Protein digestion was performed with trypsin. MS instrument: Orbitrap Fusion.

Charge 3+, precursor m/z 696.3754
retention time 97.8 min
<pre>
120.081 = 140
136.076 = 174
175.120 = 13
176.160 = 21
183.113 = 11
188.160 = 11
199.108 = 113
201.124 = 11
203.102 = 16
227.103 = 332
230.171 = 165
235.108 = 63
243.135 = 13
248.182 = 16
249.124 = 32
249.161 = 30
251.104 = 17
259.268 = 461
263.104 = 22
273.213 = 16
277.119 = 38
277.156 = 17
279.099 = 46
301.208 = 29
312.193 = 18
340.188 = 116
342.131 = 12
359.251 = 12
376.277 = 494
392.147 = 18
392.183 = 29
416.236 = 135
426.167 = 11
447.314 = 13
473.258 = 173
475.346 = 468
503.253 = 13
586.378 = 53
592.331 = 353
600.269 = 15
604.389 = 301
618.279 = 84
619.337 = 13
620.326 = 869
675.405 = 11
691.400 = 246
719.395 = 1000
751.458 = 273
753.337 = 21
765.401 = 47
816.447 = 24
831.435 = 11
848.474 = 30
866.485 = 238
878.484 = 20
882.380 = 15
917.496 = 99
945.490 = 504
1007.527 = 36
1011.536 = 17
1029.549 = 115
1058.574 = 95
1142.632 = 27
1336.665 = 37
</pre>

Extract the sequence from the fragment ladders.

Precursor: m/z 696.3754; charge: 3+; neutral mass: 2086.104 Da.

The y-ion series, read from the C-terminus, with a start of 19.018 (water plus a proton):
y1 376.277: +357.259 = K(+229.16)
y2 475.346: +99.069 = V
y3 604.389: +129.043 = E
y4 751.458: +147.069 = F
y5 866.485: +115.027 = D
y6 1029.549: +163.064 = Y
y7 1142.632: +113.083 = L/I
MH+ exceeds the last y ion by 944.48, corresponding to a gap, not read here

b ladder, starting at 1.007 for a proton, read from the N-terminus:
b1 301.208: +300.201 = A with the terminal +229.16
b2 416.236: +115.028 = D
b3 473.258: +57.022 = G
b4 620.326: +147.068 = F
b5 719.395: +99.069 = V
b6 816.447: +97.052 = P
b7 945.490: +129.043 = E
b8 1058.574: +113.084 = L/I
b10 1336.665: +278.091 = a gap (could be D + Y, or F + M, or M + M(+15.99), in either order)

The peptide that matches is [TMT6plex]-ADGFVPELYDFEVK[TMT6plex], with a calculated mass of 2086.103 Da. The steps do not tell L from I, so the letters chosen there are not shown by the ladders.

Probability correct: 99%
Interpreted peaks: {"376.277": "y1+ +K[TMT6plex]", "475.346": "y2+ +V", "604.389": "y3+ +E", "751.458": "y4+ +F", "866.485": "y5+ +D", "1029.549": "y6+ +Y", "1142.632": "y7+ +L", "301.208": "b1+ +[TMT6plex]-A", "416.236": "b2+ +D", "473.258": "b3+ +G", "620.326": "b4+ +F", "719.395": "b5+ +V", "816.447": "b6+ +P", "945.490": "b7+ +E", "1058.574": "b8+ +L", "1336.665": "b10+ +YD", "359.251": "y1-NH3+", "586.378": "y3-H2O+", "848.474": "y5-H2O+", "1011.536": "y6-H2O+", "273.213": "a1+", "592.331": "a4+", "691.400": "a5+", "917.496": "a7+", "199.108": "internal PE-CO", "227.103": "internal PE", "235.108": "internal DF-CO", "243.135": "internal EL", "249.124": "internal FE-CO", "249.161": "internal LY-CO", "251.104": "internal YD-CO", "263.104": "internal DF", "277.119": "internal FE", "277.156": "internal LY", "279.099": "internal YD", "340.188": "internal PEL", "392.147": "internal DFE", "392.183": "internal LYD", "426.167": "internal YDF", "503.253": "internal PELY", "618.279": "internal PELYD", "120.081": "F immonium", "136.076": "Y immonium", "230.171": "cleaved tag"}